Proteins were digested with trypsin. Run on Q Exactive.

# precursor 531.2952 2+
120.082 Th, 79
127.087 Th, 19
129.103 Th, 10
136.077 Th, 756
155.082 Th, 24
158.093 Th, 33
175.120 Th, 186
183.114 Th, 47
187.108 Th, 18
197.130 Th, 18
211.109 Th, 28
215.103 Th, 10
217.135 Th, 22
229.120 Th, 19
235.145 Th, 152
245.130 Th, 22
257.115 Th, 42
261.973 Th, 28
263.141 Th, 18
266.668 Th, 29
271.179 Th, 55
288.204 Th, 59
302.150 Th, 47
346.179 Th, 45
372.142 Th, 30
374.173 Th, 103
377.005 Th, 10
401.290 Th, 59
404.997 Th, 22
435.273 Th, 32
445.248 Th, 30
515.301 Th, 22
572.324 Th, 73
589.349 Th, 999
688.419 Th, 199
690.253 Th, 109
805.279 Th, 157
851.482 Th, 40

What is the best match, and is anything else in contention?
{"[Gln->pyro-Glu]-QVYVGPFLR": 0.99}

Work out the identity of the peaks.
175.120 (y1), 288.204 (y2), 435.273 (y3), 266.668 (y4++), 589.349 (y5), 688.419 (y6), 851.482 (y7), 211.109 (b2), 374.173 (b3), 158.093 (y1-NH3), 271.179 (y2-NH3), 515.301 (y4-NH3), 572.324 (y5-NH3), 183.114 (a2), 346.179 (a3), 127.087 (internal GP-CO), 155.082 (internal GP), 217.135 (internal PF-CO), 235.145 (internal VY-CO), 245.130 (internal PF), 263.141 (internal VY), 302.150 (internal GPF), 120.082 (imm F), 136.077 (imm Y)

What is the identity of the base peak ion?
Identity of m/z 589.349: y5 - the last 5 residues (GPFLR), charge 1+.